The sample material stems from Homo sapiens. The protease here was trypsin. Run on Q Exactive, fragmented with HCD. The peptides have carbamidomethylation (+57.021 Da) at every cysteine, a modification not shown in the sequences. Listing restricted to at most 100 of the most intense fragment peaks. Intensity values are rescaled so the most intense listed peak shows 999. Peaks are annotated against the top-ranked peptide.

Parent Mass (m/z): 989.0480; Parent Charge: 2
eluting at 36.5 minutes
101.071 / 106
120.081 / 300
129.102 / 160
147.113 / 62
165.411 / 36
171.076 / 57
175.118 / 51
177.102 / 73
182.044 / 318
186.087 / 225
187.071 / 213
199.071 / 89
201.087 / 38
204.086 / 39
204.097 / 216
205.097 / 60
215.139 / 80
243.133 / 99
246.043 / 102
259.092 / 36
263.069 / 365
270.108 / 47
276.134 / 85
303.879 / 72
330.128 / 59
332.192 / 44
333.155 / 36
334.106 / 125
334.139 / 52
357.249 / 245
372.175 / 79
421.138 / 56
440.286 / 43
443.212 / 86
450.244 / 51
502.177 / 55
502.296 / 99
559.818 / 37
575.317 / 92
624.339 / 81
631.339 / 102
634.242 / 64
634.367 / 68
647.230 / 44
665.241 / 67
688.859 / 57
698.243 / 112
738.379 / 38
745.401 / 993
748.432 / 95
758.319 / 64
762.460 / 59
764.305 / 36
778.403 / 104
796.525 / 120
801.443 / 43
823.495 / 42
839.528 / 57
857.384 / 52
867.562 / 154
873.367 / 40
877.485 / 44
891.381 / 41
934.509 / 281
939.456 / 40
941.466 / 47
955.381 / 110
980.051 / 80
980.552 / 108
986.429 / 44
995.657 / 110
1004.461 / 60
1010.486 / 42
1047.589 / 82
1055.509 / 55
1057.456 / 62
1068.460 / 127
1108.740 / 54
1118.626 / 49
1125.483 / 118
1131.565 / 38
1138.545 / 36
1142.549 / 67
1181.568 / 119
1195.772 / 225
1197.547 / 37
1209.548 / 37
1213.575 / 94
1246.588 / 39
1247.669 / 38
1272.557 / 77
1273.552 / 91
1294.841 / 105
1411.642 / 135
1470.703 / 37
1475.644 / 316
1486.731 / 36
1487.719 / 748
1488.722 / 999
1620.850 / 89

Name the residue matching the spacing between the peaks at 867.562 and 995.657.
The interval measures 128.095 and matches lysine (K), residue mass 128.095.

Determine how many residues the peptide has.
The peptide is 18 residues long.

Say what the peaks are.
mz,ion
147.113,y(1)
357.249,y(3)
796.525,y(7)
867.562,y(8)
995.657,y(9)
1108.740,y(10)
1195.772,y(11)
1294.841,y(12)
823.495,y(15)++
1181.568,b(11)
1620.850,b(15)
129.102,y(1)-H2O
199.071,b(2)-H2O
502.177,b(5)-H2O
665.241,b(6)-H2O
764.305,b(7)-H2O

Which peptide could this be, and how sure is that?
ESDTSYVSLKAPLTKPLK, 99%

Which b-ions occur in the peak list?
b11 and b15.